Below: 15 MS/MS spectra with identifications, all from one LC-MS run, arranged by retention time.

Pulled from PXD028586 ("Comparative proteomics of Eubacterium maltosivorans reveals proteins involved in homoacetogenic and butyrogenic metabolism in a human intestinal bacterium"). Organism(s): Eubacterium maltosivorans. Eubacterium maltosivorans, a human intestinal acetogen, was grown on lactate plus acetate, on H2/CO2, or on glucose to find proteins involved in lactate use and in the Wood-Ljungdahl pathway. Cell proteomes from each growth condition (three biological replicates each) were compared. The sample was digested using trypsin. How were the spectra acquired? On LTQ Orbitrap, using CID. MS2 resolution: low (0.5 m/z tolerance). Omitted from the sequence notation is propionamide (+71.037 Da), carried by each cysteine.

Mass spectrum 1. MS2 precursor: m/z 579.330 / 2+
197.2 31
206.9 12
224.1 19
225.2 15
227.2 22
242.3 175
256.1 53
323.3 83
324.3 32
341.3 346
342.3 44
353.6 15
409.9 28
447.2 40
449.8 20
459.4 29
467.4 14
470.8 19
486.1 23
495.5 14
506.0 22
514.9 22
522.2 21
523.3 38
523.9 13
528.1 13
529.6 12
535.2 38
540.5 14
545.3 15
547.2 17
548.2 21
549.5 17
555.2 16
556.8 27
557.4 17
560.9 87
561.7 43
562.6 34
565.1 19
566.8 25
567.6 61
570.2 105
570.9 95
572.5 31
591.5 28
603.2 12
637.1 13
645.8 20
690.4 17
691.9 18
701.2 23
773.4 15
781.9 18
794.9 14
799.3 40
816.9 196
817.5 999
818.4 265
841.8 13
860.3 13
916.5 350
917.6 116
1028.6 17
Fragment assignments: 591.5 (y6), 817.5 (y8), 916.5 (y9), 242.3 (b2), 341.3 (b3), 323.3 (b3-H2O), 570.2 (p-H2O^2), 818.4 (y8 M+1), 917.6 (y9 M+1)
Interpretation: LKVPEGTQTGK - 0.95

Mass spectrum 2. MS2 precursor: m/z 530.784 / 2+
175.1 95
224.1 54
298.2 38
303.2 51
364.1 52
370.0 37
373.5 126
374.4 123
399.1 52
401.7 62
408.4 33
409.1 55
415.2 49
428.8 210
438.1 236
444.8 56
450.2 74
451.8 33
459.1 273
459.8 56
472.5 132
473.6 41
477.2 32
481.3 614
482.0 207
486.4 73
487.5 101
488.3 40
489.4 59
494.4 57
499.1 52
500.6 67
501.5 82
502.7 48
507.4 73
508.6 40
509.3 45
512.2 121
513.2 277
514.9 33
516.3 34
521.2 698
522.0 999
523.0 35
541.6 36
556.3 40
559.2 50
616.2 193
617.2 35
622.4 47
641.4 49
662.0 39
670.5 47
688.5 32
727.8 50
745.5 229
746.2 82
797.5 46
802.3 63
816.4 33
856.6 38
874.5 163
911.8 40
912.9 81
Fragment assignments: 175.1 (y1), 303.2 (y2), 487.5 (y4), 616.2 (y5), 745.5 (y6), 373.5 (y6^2), 874.5 (y7), 438.1 (y7^2), 481.3 (y8^2), 856.6 (y7-H2O), 428.8 (y7-H2O^2), 472.5 (y8-H2O^2), 298.2 (b3-H2O), 556.3 (b5-H2O), 522.0 (p-H2O^2), 488.3 (y4 M+1), 617.2 (y5 M+1)
Interpretation: VSEEELAKR - 0.99

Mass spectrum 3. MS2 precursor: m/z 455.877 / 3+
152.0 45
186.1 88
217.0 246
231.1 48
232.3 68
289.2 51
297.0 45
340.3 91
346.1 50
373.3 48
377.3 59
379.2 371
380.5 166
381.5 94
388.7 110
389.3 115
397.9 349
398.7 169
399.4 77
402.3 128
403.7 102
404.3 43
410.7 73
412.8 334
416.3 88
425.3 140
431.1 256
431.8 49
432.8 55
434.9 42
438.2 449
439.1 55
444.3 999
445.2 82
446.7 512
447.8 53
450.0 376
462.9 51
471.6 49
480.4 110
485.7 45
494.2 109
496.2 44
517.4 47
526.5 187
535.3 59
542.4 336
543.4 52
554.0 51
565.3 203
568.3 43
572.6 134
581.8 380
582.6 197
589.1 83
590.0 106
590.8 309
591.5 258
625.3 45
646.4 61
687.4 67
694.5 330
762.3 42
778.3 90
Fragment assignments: 232.3 (y2), 379.2 (y3), 542.4 (y4), 340.3 (y5^2), 397.9 (y6^2), 526.5 (y8^2), 590.8 (y9^2), 186.1 (b2), 572.6 (b5), 687.4 (b6), 412.8 (b7^2), 494.2 (b8^2), 425.3 (b4-H2O), 450.0 (p-H2O^3), 543.4 (y4 M+1)
Interpretation: GQEKEDHYFGR - 0.99

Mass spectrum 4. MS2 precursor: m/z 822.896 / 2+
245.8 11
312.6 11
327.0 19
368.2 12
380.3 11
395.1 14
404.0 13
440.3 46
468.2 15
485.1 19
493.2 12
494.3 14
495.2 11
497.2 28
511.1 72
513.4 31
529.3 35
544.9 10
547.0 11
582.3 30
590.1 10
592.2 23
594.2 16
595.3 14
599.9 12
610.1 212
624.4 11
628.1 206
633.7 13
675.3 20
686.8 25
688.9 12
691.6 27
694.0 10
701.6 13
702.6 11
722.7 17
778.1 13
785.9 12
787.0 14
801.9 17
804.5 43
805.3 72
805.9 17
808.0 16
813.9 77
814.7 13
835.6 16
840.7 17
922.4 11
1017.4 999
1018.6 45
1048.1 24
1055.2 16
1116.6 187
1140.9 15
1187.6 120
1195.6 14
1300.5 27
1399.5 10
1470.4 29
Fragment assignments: 691.6 (y6), 1017.4 (y9), 1116.6 (y10), 1187.6 (y11), 1300.5 (y12), 529.3 (b6), 628.1 (b7), 440.3 (b5-H2O), 511.1 (b6-H2O), 610.1 (b7-H2O), 813.9 (p-H2O^2), 1018.6 (y9 M+1)
Interpretation: DGATIAVPNDTTNEAR - 0.99

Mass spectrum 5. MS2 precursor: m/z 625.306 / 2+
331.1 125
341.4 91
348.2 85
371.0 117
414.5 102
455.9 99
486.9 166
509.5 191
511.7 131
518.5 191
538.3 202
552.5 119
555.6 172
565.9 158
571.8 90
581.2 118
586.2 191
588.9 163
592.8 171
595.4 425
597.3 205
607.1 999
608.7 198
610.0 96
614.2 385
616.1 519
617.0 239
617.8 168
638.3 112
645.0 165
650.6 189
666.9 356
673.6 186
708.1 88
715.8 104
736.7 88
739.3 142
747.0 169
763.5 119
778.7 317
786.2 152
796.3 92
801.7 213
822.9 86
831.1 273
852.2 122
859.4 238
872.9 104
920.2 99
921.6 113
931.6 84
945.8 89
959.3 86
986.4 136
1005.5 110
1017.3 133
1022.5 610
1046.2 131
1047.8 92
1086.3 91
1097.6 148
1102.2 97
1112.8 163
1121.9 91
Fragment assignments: 859.4 (y9), 1022.5 (y10), 1005.5 (y10-NH3)
Interpretation: NLYGEGSDPIGK - 0.99

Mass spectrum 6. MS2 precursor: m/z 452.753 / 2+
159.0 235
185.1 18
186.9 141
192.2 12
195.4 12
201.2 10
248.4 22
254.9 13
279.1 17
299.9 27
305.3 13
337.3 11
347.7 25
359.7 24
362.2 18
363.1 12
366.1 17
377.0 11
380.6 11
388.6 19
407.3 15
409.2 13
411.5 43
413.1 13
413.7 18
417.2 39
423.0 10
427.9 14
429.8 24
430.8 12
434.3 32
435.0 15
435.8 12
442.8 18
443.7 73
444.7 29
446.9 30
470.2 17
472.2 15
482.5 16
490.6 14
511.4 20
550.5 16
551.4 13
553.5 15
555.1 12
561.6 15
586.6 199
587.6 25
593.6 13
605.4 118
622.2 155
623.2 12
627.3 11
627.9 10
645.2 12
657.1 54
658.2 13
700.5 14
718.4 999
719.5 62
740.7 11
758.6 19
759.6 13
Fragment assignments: 248.4 (y2), 605.4 (y5), 718.4 (y6), 359.7 (y6^2), 186.9 (b2), 159.0 (a2), 443.7 (p-H2O^2), 719.5 (y6 M+1)
Interpretation: SVLDLETK - 0.99

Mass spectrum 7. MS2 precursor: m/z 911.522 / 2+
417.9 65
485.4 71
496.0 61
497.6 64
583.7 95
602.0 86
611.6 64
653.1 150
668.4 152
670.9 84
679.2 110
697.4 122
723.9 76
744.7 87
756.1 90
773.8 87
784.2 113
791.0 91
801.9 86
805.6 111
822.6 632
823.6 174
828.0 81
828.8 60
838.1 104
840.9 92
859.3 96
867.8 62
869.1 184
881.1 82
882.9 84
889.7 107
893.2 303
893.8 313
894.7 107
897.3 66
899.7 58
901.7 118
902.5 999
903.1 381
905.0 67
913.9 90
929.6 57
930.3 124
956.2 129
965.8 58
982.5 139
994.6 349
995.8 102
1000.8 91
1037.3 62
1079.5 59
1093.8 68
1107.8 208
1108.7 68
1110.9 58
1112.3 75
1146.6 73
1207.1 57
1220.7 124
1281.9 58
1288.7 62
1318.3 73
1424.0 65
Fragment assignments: 822.6 (y7), 893.8 (y8), 994.6 (y9), 1107.8 (y10), 1220.7 (y11), 668.4 (y12^2), 929.6 (b8), 697.4 (b6-H2O), 982.5 (b9-H2O), 1079.5 (b10-H2O), 602.0 (b5 or y11-H2O^2), 902.5 (p-H2O^2), 823.6 (y7 M+1), 894.7 (y8 M+1), 995.8 (y9 M+1), 1108.7 (y10 M+1)
Interpretation: EIEDDLITAPIKPVIR - 0.90

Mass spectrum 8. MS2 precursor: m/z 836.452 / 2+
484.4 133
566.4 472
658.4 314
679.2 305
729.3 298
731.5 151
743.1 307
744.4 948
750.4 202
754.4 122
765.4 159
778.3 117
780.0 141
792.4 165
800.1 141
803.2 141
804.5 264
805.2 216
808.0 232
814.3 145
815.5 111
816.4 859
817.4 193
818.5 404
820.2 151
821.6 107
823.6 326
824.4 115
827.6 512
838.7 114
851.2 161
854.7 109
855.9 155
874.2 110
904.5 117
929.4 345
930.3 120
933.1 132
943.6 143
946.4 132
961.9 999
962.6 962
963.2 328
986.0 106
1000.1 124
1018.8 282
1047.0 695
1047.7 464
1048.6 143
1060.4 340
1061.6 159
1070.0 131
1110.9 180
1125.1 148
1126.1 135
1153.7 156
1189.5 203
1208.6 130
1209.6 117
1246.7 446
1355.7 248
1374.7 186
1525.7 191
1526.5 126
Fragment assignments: 658.4 (y6), 729.3 (y7), 816.4 (y8), 929.4 (y9), 1060.4 (y10), 1189.5 (y11), 1246.7 (y12), 1374.7 (y13), 744.4 (y14^2), 780.0 (y15^2), 743.1 (b7), 943.6 (b9), 1208.6 (b12), 1355.7 (b13), 1525.7 (b15), 827.6 (p-H2O^2), 817.4 (y8 M+1), 930.3 (y9 M+1), 1061.6 (y10 M+1), 1209.6 (b12 M+1), 1526.5 (b15 M+1)
Interpretation: IAIQGEMLSAGHFGIK - 0.99

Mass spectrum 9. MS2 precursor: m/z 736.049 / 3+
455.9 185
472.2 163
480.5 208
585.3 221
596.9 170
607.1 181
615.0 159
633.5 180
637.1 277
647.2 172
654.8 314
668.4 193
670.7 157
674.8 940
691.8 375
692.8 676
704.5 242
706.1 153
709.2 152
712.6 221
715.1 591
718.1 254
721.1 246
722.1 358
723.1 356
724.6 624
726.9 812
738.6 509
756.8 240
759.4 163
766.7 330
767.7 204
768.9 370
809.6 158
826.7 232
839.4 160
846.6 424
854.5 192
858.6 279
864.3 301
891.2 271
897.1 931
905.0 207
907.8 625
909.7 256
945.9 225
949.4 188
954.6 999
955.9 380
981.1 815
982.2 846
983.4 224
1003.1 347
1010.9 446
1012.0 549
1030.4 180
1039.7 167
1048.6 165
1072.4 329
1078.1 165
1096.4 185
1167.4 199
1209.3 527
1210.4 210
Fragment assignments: 668.4 (y11^2), 846.6 (y14^2), 897.1 (y15^2), 954.6 (y16^2), 1010.9 (y17^2), 722.1 (b13^2), 1030.4 (b18^2)
Interpretation: ANIDTVEKLTQKTEEDMIK - 0.90

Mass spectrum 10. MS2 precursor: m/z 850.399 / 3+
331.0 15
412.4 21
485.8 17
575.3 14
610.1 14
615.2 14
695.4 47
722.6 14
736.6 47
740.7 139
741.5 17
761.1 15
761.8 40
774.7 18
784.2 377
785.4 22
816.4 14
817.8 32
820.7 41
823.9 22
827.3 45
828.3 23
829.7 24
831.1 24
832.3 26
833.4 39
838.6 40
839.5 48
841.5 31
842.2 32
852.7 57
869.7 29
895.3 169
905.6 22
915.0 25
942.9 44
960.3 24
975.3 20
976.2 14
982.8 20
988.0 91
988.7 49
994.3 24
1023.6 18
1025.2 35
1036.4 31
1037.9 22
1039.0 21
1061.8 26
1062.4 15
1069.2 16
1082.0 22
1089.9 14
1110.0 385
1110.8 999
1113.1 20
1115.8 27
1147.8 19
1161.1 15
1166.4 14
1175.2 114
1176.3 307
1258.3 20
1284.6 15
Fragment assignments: 895.3 (y16^2), 988.0 (y18^2), 1110.0 (y20^2), 740.7 (y20^3), 1175.2 (y21^2), 784.2 (y21^3)
Interpretation: AQMPFGEPTAMPGDKDFQPLSER - 0.90

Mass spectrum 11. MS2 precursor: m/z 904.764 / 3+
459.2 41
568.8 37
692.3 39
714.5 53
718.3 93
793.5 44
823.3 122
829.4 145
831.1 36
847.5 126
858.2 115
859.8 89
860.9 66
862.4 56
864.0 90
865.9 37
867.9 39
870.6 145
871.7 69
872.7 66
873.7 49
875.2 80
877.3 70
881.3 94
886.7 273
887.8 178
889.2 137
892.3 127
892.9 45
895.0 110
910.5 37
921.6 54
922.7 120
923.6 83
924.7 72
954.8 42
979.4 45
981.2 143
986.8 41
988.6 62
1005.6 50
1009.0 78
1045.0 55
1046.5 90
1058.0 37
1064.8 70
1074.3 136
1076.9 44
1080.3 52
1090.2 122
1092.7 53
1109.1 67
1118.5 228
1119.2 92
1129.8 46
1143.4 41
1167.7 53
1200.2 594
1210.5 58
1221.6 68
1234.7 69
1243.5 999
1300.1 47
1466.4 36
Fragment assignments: 1046.5 (y18^2), 1090.2 (y19^2), 1118.5 (y20^2), 1200.2 (y21^2), 1243.5 (y22^2), 829.4 (y22^3), 1300.1 (y23^2), 864.0 (b15^2), 921.6 (b16^2), 459.2 (b4-H2O), 718.3 (b7-H2O), 881.3 (b8-H2O)
Interpretation: ILSYGSDYDTTYIFSDDIPEKGGR - 0.90

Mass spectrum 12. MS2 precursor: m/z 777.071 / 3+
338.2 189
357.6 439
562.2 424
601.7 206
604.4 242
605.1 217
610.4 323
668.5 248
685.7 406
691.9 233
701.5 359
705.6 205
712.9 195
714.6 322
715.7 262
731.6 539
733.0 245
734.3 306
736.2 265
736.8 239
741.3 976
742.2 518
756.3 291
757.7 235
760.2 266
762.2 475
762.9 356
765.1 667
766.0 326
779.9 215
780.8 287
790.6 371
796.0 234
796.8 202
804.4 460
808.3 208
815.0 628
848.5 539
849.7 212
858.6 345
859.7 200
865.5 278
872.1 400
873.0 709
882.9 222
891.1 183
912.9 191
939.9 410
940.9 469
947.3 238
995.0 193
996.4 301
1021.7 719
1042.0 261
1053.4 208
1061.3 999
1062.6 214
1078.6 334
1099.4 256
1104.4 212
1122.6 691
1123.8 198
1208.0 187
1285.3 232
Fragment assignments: 701.5 (y6), 848.5 (y7), 947.3 (y8), 604.4 (y10^2), 705.6 (y12^2), 762.2 (y13^2), 1021.7 (b9), 1122.6 (b10), 562.2 (b10^2), 610.4 (b11^2), 691.9 (b12^2), 815.0 (b14^2), 849.7 (y7 M+1)
Interpretation: KAHELDLLTTPYVFDPDQAR - 0.90

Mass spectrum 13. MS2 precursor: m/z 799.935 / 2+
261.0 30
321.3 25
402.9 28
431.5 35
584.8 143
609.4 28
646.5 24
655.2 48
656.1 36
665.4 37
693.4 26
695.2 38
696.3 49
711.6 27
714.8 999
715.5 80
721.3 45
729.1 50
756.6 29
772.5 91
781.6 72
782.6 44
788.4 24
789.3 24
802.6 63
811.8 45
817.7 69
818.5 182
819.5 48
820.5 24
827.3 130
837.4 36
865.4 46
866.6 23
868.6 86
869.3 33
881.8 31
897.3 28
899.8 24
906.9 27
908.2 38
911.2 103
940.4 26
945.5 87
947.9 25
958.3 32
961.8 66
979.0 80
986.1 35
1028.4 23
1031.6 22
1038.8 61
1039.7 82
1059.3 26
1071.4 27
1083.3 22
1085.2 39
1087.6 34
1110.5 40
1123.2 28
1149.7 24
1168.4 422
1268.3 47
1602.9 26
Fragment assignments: 655.2 (y7), 827.3 (y9), 940.4 (y10), 1071.4 (y11), 1168.4 (y12), 584.8 (y12^2), 714.8 (y14^2), 772.5 (b7)
Interpretation: GLPYPMLGDPAGVLAK - 0.90

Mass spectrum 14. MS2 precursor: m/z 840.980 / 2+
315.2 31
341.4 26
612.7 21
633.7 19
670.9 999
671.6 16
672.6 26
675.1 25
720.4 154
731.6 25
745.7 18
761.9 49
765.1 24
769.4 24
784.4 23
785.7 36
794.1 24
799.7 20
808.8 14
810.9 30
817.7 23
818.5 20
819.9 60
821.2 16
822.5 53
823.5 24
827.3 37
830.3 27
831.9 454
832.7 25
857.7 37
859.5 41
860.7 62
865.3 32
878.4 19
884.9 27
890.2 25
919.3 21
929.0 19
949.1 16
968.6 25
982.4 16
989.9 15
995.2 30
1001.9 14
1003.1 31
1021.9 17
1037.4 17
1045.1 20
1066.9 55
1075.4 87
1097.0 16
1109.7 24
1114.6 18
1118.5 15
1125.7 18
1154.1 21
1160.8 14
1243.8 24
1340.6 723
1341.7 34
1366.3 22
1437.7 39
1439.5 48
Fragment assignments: 315.2 (y3), 919.3 (y8), 1075.4 (y10), 1243.8 (y12), 1340.6 (y13), 670.9 (y13^2), 720.4 (y14^2), 1437.7 (b14), 831.9 (p-H2O^2), 1341.7 (y13 M+1)
Interpretation: QIVPPAGVNVFMIAPK - 0.90

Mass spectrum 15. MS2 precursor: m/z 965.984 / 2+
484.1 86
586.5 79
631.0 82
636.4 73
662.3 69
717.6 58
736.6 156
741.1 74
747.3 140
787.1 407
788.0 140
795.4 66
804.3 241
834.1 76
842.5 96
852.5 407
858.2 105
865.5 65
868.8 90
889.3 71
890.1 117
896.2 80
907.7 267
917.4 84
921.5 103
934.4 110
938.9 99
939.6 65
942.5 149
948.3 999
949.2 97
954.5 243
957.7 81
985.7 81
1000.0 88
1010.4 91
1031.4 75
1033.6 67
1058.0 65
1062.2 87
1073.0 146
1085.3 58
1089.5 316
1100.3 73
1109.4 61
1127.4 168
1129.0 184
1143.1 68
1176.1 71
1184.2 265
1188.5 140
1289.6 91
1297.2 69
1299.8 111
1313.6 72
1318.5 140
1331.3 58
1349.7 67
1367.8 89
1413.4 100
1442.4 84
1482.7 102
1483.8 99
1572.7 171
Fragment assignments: 747.3 (y6), 804.3 (y7), 917.4 (y8), 1089.5 (y10), 1188.5 (y11), 1572.7 (y14), 787.1 (y14^2), 852.5 (y15^2), 842.5 (b7), 1127.4 (b10), 1313.6 (b12), 1109.4 (b10-H2O)
Interpretation: VQMPCLVTALGEMNTPR - 0.99